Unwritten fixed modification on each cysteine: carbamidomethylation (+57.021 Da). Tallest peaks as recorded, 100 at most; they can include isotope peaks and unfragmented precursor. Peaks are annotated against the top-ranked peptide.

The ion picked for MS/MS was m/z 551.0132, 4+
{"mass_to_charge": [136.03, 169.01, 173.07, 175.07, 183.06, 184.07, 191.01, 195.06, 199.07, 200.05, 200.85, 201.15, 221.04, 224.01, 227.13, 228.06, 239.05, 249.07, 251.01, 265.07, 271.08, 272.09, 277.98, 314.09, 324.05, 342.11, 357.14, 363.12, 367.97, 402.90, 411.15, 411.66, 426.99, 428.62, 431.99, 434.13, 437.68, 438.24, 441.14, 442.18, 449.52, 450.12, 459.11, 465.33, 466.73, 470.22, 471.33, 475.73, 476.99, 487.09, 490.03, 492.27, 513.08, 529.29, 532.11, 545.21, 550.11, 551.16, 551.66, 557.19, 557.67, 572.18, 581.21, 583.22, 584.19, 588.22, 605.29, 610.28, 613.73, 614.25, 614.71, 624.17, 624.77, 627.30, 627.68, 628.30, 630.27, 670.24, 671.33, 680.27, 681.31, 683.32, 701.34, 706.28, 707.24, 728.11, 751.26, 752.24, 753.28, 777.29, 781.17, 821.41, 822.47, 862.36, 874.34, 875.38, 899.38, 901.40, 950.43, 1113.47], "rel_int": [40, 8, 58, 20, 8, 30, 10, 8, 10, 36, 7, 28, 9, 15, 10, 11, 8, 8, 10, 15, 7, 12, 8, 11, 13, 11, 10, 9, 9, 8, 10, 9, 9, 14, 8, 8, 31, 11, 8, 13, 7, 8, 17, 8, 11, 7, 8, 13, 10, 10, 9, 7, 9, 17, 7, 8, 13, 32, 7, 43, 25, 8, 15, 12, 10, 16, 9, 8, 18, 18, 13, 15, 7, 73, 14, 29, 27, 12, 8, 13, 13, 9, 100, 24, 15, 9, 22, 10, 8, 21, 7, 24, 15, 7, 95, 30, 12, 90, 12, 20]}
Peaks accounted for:
y1: 175.07
y5: 627.30
y7: 821.41
y8: 950.43
y9: 1113.47
y9^2+: 557.19
y10^2+: 613.73
y11^2+: 670.24
b7: 862.36
y5-NH3: 610.28
b2-H2O: 199.07
b5-H2O: 624.17
Imm-Y: 136.03
y7 M+1: 822.47
Proposed sequence: ESYDM[Oxidation]YGIIYEGHPNLKR
Confidence: 90%
Alternative assignments: none
Mods: oxidation on M5
Theoretical neutral mass: 2200.0259 Da
Precursor error: -1.0 ppm
Matched intensity: 19%
Backbone bonds with an ion: 7 of 17
Taxon: Trichodesmium erythraeum
Neutral mass: 2200.024 Da
Order not shown by the fragments: E1-G7, G12-H13, P14-K17

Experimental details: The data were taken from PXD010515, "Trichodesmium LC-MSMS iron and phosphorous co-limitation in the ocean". Species sampled: Trichodesmium erythraeum IMS101. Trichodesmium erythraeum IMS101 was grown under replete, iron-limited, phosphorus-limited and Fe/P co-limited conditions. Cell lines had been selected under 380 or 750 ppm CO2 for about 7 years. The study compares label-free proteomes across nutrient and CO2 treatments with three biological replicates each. Experimental condition: strain: IMS101. Enzyme used for proteolysis: trypsin. Measurements were performed with Orbitrap Fusion as the instrument. Fragment m/z values are accurate only to about 0.5.